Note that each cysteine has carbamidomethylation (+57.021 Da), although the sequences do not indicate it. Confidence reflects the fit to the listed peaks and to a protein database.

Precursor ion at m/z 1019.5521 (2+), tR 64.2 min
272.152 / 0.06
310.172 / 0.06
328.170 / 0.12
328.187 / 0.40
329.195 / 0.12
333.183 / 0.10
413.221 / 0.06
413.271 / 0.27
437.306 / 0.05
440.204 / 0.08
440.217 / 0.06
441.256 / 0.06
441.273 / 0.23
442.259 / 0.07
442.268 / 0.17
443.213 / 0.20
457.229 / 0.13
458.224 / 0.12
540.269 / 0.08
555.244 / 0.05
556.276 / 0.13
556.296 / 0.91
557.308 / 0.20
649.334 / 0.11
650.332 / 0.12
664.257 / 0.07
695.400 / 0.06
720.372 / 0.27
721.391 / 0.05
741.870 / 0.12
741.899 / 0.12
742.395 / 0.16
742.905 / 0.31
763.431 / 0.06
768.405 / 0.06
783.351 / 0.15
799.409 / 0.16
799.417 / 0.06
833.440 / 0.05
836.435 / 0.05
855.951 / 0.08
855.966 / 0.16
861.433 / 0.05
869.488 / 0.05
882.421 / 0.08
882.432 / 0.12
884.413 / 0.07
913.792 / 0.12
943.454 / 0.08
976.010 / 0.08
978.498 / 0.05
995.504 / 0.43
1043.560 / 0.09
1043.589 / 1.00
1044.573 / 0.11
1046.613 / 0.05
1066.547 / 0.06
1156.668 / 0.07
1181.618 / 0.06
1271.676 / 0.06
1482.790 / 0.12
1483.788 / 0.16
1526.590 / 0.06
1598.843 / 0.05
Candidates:
  VIDIDPNDIPLIASGATWK, 99%
Theoretical neutral mass: 2037.0783 Da
Precursor mass error: +5.6 ppm
Source protein: DUF11 domain-containing protein (NEF87_004105, A0ABY6HWE5)
Taxon: Candidatus Lokiarchaeum
Observed mass: 2037.090 Da
Interpreted peaks:
649.334	y6
720.372	y7
833.440	y8
1043.589	y10
1156.668	y11
1271.676	y12
1482.790	y14
741.899	y14++
799.417	y15++
855.951	y16++
328.187	b3
441.273	b4
556.296	b5
882.421	b8
995.504	b9
310.172	b3-H2O
440.217	int. IDPN
457.229	int. IDID
742.395	y14++ 13C
1483.788	y14 13C

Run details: The biological source of the sample is Candidatus Lokiarchaeum ossiferum. Sample details: material: formaldehyde-crosslinked cell lysate; treatment: IgG beads (control); extract: immunoprecipitation, on-bead digest. Proteins were digested with trypsin. The peptides were measured on timsTOF HT.